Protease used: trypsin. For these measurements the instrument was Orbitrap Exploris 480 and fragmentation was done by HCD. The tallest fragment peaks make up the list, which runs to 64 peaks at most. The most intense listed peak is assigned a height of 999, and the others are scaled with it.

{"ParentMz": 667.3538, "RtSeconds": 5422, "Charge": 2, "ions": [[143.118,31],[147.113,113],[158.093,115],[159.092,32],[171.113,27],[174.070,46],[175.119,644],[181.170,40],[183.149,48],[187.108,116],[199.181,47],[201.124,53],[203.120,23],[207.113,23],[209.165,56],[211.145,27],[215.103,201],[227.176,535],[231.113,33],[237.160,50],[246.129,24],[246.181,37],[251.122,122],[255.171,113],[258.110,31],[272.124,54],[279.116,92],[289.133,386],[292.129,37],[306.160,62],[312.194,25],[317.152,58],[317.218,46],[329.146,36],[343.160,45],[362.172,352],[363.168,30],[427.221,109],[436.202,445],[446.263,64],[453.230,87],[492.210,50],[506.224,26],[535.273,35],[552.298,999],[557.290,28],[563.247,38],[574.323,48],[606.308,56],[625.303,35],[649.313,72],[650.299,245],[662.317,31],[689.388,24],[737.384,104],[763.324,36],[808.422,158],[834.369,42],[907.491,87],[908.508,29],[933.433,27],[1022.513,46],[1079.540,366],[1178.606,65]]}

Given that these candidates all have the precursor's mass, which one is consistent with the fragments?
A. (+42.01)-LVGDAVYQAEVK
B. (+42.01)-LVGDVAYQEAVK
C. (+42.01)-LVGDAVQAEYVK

Selected: B, (+42.01)-LVGDVAYQEAVK.

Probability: 0.85
Fragment assignments:
- 147.113: y1
- 227.176: a2
- 237.160: b2-H2O
- 246.181: y2
- 255.171: b2
- 272.124: internal-VGD
- 312.194: b3
- 317.218: y3
- 329.146: internal-QEA
- 343.160: internal-GDVA
- 363.168: internal-AYQ
- 427.221: b4
- 446.263: y4
- 492.210: internal-AYQE
- 557.290: y5-NH3
- 574.323: y5
- 737.384: y6
- 808.422: y7
- 907.491: y8
- 1022.513: y9
- 1079.540: y10
- 1178.606: y11